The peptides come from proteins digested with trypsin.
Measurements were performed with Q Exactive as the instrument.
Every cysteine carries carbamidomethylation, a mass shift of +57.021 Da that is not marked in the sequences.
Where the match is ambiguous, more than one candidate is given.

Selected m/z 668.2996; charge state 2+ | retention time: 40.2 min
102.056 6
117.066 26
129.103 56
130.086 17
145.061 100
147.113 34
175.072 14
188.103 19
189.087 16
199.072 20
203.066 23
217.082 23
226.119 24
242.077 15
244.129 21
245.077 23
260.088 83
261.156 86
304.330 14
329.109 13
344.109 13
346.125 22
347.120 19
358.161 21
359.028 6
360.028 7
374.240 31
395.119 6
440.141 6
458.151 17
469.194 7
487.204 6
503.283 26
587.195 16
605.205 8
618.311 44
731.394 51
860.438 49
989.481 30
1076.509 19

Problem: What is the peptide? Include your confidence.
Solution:
1) SGDSEEIDEINK 99%

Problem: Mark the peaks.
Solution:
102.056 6 immonium E
117.066 26 a2
129.103 56 y1-H2O
130.086 17 y1-NH3
145.061 100 b2
147.113 34 y1
175.072 14 internal DS-CO
188.103 19 ?
189.087 16 internal SE-CO
199.072 20 internal SE-H2O
203.066 23 internal DS
217.082 23 internal SE
226.119 24 ?
242.077 15 b3-H2O
244.129 21 y2-NH3
245.077 23 internal DE
260.088 83 b3
261.156 86 y2
304.330 14 ?
329.109 13 b4-H2O
344.109 13 ?
346.125 22 internal SEE
347.120 19 b4
358.161 21 internal EID
359.028 6 ?
360.028 7 ?
374.240 31 y3
395.119 6 ?
440.141 6 ?
458.151 17 b5-H2O
469.194 7 ?
487.204 6 internal EEID
503.283 26 y4
587.195 16 b6-H2O
605.205 8 b6
618.311 44 y5
731.394 51 y6
860.438 49 y7
989.481 30 y8
1076.509 19 y9